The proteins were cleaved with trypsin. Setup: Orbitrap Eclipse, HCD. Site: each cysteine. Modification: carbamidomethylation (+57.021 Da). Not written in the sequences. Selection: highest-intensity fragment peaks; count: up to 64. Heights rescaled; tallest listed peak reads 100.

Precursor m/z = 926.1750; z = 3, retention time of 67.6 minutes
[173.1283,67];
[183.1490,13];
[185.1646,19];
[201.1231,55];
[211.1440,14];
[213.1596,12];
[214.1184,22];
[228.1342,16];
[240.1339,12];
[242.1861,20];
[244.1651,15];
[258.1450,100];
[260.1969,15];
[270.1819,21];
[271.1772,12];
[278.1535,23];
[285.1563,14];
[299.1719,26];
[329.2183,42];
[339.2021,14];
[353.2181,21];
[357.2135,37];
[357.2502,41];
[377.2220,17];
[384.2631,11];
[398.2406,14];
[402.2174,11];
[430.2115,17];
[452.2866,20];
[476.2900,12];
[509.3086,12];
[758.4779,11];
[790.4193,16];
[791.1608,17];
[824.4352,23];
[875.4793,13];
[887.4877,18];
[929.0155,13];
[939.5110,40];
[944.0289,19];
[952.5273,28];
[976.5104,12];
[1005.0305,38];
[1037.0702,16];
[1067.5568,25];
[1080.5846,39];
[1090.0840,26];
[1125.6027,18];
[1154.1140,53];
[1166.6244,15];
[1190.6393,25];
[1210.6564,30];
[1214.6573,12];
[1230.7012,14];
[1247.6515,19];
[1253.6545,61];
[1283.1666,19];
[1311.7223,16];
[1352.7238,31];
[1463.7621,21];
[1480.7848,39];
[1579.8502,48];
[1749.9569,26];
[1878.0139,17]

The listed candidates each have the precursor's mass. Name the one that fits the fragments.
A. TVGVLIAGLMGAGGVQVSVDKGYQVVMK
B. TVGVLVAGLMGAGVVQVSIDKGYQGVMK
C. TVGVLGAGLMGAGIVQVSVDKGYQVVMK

It's C: TVGVLGAGLMGAGIVQVSVDKGYQVVMK. A count of matched b and y ions gives 17 for A, 7 for B and 23 for C.

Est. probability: 99%
Peak assignments: 173.1283 a2, 185.1646 int VL-CO, 201.1231 b2, 213.1596 int VL, 228.1342 int VQ, 240.1339 b3-H2O, 258.1450 b3, 270.1819 int GVL, 278.1535 y2, 299.1719 int LGAG, 329.2183 a4, 339.2021 b4-H2O, 357.2135 b4, 377.2220 y3, 398.2406 int GIVQ, 452.2866 b5-H2O, 476.2900 y4, 509.3086 b6-H2O, 824.4352 y7, 875.4793 y16 2+, 939.5110 y18 2+, 952.5273 y8, 1005.0305 y19 2+, 1067.5568 y9, 1090.0840 y21 2+, 1125.6027 y22 2+, 1154.1140 y23 2+, 1166.6244 y10, 1210.6564 y24 2+, 1253.6545 y11, 1352.7238 y12, 1463.7621 y13-NH3, 1480.7848 y13, 1579.8502 y14, 1749.9569 y16, 1878.0139 y18